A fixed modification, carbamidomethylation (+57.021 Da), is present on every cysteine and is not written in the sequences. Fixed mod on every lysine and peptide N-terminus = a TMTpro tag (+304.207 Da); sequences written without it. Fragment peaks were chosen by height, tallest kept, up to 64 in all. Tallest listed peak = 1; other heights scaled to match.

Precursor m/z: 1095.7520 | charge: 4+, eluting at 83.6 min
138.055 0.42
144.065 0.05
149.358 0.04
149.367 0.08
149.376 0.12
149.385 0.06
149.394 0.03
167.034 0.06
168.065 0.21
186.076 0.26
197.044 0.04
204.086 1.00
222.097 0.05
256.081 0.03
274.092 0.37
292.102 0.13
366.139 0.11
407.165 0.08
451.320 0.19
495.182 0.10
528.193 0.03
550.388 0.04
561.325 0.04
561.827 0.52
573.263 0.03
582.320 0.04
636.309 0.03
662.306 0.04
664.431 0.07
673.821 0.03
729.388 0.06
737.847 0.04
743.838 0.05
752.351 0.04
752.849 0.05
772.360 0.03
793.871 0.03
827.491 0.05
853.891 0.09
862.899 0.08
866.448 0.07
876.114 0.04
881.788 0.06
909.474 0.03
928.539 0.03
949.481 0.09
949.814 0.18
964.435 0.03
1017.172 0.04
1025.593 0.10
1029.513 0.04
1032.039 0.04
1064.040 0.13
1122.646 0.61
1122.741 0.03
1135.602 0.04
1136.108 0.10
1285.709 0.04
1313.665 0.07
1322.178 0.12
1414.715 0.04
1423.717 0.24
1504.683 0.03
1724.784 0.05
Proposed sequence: NYFHYNQSYPPTYNVK plus an N-glycan near 1737 Da; its composition is open, probability 90%
Neutral mass: 4378.979 Da
Peaks accounted for: oxonium HexNAc fragment 138.055, oxonium HexNAc fragment 144.065, oxonium HexNAc-2H2O 168.065, oxonium HexNAc-H2O 186.076, oxonium HexNAc 204.086, oxonium HexHexNAc 366.139, y_1 451.320, oxonium Hex2HexNAc 528.193, y_2 550.388, y_7²⁺ 561.827, int PPTYN 573.263, b_2 582.320, b_7²⁺ 636.309, y_3 664.431, b_3 729.388, b_9-H2O²⁺ 752.351, b_9-NH3²⁺ 752.849, y_4 827.491, b_4 866.448, Y0³⁺ 881.788, y_5 928.539, y_13-NH3²⁺ 949.481, Y2³⁺ 1017.172, y_6 1025.593, b_5 1029.513, y_7 1122.646, y_8 1285.709, Y0²⁺ 1322.178, Y1²⁺ 1423.717, b_9-NH3 1504.683

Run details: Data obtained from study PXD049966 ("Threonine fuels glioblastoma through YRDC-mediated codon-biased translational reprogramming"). The sample originates from Homo sapiens. Recorded for this sample: strain: GSC456; material: glioblastoma stem cells; health: glioblastoma; fraction: 04. The peptides come from proteins digested with trypsin. Acquisition: HCD on Orbitrap Fusion Lumos.